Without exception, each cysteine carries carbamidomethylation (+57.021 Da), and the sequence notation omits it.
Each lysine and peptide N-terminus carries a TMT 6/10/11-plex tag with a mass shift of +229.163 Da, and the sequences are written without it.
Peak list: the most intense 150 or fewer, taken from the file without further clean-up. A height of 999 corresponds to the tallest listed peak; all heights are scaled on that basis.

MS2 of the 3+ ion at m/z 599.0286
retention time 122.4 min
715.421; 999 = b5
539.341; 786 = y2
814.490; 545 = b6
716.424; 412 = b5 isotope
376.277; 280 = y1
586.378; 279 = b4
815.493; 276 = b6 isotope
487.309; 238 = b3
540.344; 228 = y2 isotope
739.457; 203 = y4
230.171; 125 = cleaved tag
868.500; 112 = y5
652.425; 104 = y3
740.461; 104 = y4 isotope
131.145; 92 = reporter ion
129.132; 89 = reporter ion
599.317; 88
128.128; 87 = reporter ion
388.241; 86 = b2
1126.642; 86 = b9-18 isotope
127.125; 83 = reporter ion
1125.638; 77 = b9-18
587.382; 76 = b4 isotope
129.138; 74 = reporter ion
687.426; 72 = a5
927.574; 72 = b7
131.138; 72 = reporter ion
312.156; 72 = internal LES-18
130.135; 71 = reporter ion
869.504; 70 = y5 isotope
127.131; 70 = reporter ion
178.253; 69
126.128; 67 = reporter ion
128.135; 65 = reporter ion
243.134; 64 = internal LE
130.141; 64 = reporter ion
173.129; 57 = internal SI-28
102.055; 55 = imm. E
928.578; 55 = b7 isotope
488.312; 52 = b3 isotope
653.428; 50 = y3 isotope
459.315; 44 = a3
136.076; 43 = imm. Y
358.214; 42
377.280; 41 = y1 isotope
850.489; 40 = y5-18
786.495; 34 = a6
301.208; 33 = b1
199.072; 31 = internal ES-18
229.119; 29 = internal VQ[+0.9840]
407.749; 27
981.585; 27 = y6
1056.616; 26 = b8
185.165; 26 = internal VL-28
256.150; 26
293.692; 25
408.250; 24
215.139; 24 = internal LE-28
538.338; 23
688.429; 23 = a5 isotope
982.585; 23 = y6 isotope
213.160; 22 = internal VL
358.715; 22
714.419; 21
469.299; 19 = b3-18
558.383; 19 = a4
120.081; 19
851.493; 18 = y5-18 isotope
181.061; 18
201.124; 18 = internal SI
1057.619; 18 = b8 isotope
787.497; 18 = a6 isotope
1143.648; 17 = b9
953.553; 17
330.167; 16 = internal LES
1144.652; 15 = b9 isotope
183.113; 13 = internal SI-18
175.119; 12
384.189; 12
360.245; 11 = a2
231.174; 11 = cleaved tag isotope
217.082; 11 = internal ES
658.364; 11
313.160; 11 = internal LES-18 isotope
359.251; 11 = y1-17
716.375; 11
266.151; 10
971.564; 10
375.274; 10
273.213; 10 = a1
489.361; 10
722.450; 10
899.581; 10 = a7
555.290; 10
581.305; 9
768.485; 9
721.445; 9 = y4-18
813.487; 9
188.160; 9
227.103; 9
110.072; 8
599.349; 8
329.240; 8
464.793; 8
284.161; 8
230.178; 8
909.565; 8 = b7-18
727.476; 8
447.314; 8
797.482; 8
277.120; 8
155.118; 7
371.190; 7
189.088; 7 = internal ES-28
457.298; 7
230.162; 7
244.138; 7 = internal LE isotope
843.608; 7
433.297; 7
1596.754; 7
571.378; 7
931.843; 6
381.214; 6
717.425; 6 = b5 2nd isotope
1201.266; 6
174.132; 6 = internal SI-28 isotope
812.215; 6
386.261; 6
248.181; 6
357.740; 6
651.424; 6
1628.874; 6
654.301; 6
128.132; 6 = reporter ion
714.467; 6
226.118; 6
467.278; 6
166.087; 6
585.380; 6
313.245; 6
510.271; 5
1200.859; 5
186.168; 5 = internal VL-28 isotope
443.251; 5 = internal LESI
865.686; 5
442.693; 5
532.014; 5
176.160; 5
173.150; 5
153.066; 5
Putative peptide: ASVVQ[+0.9840]VLESIYK (confidence 99%)
Modifications: deamidation on Q5
Elemental formula: C77[13C]8H141N15[15N]2O24
Explained intensity: 90%
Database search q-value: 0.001
From protein: Basic membrane lipoprotein (Dhaf_2259, B8FSS9)
Protein positions: 290-301
Taxon: Desulfitobacterium hafniense
Neutral mass: 1794.064 Da

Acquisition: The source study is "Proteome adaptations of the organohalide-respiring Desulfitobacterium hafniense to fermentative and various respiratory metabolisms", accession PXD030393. The biological source of the sample is Desulfitobacterium hafniense DCB-2. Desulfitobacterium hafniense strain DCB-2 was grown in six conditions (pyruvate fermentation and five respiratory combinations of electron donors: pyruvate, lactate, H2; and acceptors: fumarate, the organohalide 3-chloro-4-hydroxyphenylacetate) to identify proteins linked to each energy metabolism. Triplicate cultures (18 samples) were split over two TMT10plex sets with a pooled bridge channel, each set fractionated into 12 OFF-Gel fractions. The sample: strain: DCB-2; material: cells; extract: OFF-Gel peptide fraction; fraction: 02. The peptides result from digestion with trypsin. Setup: Orbitrap Fusion Lumos, HCD.